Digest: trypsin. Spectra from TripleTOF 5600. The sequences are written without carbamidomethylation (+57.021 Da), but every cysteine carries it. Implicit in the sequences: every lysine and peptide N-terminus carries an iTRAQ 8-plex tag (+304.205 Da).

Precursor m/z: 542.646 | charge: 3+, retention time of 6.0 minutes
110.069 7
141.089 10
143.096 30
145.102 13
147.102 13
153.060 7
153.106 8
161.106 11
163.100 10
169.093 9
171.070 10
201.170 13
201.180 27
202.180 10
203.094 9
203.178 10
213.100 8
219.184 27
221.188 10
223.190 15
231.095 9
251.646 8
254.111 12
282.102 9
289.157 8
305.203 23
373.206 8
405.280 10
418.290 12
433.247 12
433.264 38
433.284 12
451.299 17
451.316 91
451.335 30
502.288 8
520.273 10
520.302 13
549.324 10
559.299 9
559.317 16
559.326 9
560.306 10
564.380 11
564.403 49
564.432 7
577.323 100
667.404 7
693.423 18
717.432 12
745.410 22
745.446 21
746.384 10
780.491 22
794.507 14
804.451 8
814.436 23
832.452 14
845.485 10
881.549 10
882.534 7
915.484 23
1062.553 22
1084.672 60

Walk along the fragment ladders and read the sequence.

Neutral mass 1624.916 Da (precursor m/z 542.646, 3+).

From the C-terminus, the y series, with water plus one proton (19.018) as its origin:
y1 451.316: +432.298 = K(+304.21)
y2 564.403: +113.087 = L/I
y4 794.507: +230.104 = a mass that would fit E + T, or M + V
Delta mass, final y ion to intact peptide (MH+): 831.42 = an unassigned stretch

b series (read from the N-terminus; start 1.007, a proton):
b1 433.264: +432.257 = Q with the terminal +304.21
b2 520.302: +87.038 = S
b3 577.323: +57.021 = G
b5 745.410: +168.087 = a mass that would fit A + P
b6 832.452: +87.042 = S
b8 1062.553: +230.101 = a mass that would fit E + T, or M + V
Final b -> MH+ less water: 545.36 = an unassigned stretch

The steps fix QSG[gap 168.087]S[gap 230.101]LK, where a mass stands for residues that they leave open. L stands for leucine or isoleucine, which have the same mass.

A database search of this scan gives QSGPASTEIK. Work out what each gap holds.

168.087: PA, 168.090 by calculation
230.101: TE, 230.090 by calculation
Whole peptide: calculated 1624.925 Da, measured 1624.916.

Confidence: 99%
Assigned peaks: 231.095 (internal TE), 405.280 (a1), 433.264 (b1), 451.316 (y1), 502.288 (b2-H2O), 520.302 (b2), 549.324 (a3), 559.317 (b3-H2O), 560.306 (b3-NH3), 564.403 (y2), 577.323 (b3), 745.410 (b5), 794.507 (y4), 804.451 (a6), 814.436 (b6-H2O), 832.452 (b6), 915.484 (b7-H2O), 1062.553 (b8)